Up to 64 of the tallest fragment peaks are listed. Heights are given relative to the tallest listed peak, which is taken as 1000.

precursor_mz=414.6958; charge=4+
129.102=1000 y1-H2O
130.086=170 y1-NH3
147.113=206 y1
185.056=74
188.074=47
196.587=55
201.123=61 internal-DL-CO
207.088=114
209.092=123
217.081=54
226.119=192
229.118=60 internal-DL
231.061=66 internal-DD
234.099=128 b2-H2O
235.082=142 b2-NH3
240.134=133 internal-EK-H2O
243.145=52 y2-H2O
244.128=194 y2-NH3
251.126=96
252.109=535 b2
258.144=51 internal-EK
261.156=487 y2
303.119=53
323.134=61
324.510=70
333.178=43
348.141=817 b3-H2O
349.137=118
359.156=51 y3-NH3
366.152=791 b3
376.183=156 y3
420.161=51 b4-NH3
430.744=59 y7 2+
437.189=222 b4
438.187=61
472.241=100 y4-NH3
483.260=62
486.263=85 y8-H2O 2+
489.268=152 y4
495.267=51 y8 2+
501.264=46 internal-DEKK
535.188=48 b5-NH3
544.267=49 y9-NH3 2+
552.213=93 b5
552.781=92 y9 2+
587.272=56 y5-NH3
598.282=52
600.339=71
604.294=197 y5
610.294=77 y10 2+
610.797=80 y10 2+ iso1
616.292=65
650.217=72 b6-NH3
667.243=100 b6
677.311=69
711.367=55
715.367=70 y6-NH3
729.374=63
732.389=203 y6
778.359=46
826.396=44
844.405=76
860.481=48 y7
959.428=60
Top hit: HNNADDEKKDLDNK
Probability: 0.99
Calculated mass: 1654.7547 Da
Precursor error: -0.4 ppm
Intensity explained: 79%
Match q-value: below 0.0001
Taxon: Mytilus edulis
Measured neutral mass: 1654.754 Da

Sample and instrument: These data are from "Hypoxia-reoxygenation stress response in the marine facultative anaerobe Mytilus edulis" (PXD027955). Taxon: Mytilus edulis. Conditions of this sample: material: digestive gland mitochondria; extract: phosphoprotein enrichment; treatment: hypoxia-reoxygenation (10 min anoxia, 15 min reoxygenation). Enzyme: trypsin. MS used: Q Exactive.